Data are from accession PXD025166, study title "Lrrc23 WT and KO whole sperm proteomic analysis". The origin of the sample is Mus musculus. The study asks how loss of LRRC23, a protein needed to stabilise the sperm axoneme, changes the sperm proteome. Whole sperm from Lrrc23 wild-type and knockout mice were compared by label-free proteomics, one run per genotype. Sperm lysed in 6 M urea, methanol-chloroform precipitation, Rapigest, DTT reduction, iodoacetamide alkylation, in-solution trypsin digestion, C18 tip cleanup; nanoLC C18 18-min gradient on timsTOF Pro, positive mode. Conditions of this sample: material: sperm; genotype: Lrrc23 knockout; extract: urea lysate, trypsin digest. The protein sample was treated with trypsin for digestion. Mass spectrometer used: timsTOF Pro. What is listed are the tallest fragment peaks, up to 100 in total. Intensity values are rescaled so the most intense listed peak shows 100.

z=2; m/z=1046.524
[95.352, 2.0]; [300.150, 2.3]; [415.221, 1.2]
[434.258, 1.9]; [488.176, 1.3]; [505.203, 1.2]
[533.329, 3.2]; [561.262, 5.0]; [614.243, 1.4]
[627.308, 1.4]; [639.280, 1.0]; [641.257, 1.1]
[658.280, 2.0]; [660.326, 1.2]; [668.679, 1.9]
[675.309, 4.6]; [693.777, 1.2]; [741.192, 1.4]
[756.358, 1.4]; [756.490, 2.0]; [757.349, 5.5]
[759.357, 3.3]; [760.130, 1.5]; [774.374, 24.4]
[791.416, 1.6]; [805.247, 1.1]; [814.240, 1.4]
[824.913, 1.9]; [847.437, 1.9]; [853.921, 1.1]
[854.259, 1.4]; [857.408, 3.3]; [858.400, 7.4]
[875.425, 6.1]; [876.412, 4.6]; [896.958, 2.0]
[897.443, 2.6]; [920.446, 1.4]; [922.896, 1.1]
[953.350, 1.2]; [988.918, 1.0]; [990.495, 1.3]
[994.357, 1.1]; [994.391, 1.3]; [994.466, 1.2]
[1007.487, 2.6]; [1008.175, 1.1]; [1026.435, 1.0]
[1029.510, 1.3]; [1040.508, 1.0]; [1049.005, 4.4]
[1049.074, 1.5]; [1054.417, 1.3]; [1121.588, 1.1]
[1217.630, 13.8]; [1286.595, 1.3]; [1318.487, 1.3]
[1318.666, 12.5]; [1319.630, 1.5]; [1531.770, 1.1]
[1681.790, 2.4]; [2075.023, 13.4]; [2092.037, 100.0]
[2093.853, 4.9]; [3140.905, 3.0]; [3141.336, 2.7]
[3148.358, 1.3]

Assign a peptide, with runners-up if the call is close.
1) VAEFNNVTPLSEEEVTSVK: confident

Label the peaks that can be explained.
y4 (434.258) | y5 (533.329) | y7 (791.416) | y8 (920.446) | y9 (1007.487) | y11 (1217.630) | y12 (1318.666) | y14 (1531.770) | y16++ (896.958) | b3 (300.150) | b5 (561.262) | b6 (675.309) | b7 (774.374) | b8 (875.425) | b6-NH3 (658.280) | b7-H2O (756.358) | b7-NH3 (757.349) | b8-H2O (857.408) | b8-NH3 (858.400) | precursor (2092.037) | int EFNN (505.203)

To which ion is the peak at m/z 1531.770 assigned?
m/z: 1531.770 | Ion: y14 | Description: the last 14 residues (NVTPLSEEEVTSVK), charge 1+

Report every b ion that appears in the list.
b3, b5, b6, b7 and b8.

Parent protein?
Microtubule-associated protein 4 (Map4, P27546), residues 496 to 514.